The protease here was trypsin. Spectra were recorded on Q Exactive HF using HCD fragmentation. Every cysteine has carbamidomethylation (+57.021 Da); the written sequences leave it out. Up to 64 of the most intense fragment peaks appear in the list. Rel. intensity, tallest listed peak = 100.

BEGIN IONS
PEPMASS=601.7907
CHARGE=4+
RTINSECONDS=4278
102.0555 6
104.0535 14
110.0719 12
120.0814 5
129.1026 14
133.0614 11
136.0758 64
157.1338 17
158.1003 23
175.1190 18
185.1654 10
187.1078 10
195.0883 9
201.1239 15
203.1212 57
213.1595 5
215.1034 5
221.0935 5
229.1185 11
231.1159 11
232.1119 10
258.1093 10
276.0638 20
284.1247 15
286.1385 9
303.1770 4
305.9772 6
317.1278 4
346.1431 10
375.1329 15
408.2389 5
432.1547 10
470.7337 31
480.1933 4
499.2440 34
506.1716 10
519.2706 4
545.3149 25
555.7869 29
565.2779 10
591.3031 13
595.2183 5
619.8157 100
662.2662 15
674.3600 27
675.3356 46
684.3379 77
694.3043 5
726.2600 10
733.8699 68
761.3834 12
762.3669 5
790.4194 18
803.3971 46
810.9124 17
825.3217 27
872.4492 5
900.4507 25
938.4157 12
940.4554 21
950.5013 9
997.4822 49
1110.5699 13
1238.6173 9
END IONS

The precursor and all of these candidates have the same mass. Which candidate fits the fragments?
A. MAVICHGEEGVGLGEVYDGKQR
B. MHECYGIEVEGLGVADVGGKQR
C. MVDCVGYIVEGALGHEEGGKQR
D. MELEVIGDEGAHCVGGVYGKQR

C. The counts of b and y ions that match are 2 for A, 3 for B, 24 for C and 2 for D.

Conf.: 99%
Interpreted peaks:
102.06 E immonium
104.05 M immonium
110.07 H immonium
136.08 Y immonium
175.12 y1
185.17 int(IV-CO)
187.11 int(VD-CO)
195.09 int(GH)
201.12 int(VE-CO)
203.12 a2
213.16 int(IV)
215.10 int(VD)
221.09 int(GY)
229.12 int(VE)
231.12 b2
258.11 int(EGA)
276.06 int(DC)
286.14 int(VEG)
303.18 y2
317.13 int(CVG)
346.14 b3
375.13 int(VDC)
432.15 int(DCVG)
470.73 y8²⁺
480.19 int(CVGY)
499.24 y9²⁺
506.17 b4
545.31 y5
555.79 y10²⁺
591.30 y11²⁺
619.82 y12²⁺
662.27 b6
674.36 y6
675.34 y13-H2O²⁺
684.34 y13²⁺
733.87 y14²⁺
790.42 y15²⁺
803.40 y7
825.32 b7
900.45 y17²⁺
938.42 b8
940.46 y8
997.48 y9
1110.57 y10
1238.62 y12